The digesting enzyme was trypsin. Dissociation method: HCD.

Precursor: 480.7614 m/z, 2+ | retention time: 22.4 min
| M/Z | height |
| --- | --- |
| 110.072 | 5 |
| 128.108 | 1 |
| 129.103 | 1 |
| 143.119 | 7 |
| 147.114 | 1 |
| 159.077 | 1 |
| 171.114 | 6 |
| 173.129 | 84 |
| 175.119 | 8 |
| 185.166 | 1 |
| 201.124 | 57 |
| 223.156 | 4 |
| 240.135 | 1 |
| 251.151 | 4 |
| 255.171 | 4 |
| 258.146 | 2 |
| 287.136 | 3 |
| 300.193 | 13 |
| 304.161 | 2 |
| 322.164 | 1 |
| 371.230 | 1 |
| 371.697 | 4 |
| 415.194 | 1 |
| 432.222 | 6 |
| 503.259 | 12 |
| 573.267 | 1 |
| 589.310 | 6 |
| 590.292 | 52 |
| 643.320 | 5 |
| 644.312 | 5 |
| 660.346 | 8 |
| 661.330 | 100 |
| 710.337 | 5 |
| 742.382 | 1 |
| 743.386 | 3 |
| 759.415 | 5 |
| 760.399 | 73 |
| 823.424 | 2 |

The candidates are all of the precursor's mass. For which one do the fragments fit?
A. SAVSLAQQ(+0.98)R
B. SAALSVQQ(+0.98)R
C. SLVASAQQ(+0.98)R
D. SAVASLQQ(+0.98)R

Pick C, SLVASAQQ(+0.98)R. Count of matched b and y ions: 6 for A, 4 for B, 10 for C and 5 for D.

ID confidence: very strong, 98%
Peak annotations:
175.12  y_1+
304.16  y_2+
432.22  y_3+
503.26  y_4+
590.29  y_5+
661.33  y_6+
760.40  y_7+
201.12  b_2+
300.19  b_3+
371.23  b_4+
287.14  y_2-NH3+
415.19  y_3-NH3+
573.27  y_5-NH3+
643.32  y_6-H2O+
322.16  y_6-H2O++
742.38  y_7-H2O+
371.70  y_7-H2O++
173.13  a_2+
143.12  internal VA-CO
159.08  internal AS
171.11  internal VA
240.14  internal VAS-H2O
258.15  internal VAS